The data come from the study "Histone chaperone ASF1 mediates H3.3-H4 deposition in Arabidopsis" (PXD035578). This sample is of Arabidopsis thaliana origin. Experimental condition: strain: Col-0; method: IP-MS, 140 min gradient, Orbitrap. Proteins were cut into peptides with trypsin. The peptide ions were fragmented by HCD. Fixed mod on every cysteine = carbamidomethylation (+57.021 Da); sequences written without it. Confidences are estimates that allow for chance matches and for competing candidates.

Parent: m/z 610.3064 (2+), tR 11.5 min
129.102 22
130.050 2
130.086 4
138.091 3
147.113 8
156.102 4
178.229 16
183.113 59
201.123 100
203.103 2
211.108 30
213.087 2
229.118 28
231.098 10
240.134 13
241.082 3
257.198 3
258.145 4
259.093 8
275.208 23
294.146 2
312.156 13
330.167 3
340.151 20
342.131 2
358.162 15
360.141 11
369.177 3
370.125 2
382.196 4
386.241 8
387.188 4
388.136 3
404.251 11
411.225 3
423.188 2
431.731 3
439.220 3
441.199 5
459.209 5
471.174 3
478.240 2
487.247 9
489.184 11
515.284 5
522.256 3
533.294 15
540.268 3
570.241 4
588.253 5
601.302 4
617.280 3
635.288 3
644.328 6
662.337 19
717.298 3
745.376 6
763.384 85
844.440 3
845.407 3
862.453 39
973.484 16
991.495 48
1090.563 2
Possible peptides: {"EVEVTEEEKK": "high, 99%"}
Monoisotopic mass: 1218.5980 Da; Precursor mass error: +0.2 ppm; Neutral mass: 1218.598 Da; Order not shown by the fragments: none
Marked peaks:
mz,ion
129.10,y1-H2O+
130.09,y1-NH3+
147.11,y1+
201.12,a2+
203.10,internal-TE-CO
211.11,b2-H2O+
213.09,internal-TE-H2O
229.12,b2+
231.10,internal-TE
240.13,internal-EK-H2O
241.08,internal-EE-H2O
257.20,y2-H2O+
258.15,internal-EK
259.09,internal-EE
275.21,y2+
330.17,a3+
340.15,b3-H2O+
342.13,internal-TEE-H2O
358.16,b3+
360.14,internal-TEE
369.18,internal-EEK-H2O
370.13,internal-EEE-H2O
382.20,y6++
386.24,y3-H2O+
387.19,internal-EEK
388.14,internal-EEE
404.25,y3+
431.73,y7++
439.22,b4-H2O+
459.21,internal-EVTE
487.25,y8-H2O++
489.18,internal-TEEE
515.28,y4-H2O+
533.29,y4+
540.27,b5-H2O+
601.30,precursor-H2O++
644.33,y5-H2O+
662.34,y5+
745.38,y6-H2O+
763.38,y6+
844.44,y7-H2O+
862.45,y7+
973.48,y8-H2O+
991.50,y8+
1090.56,y9+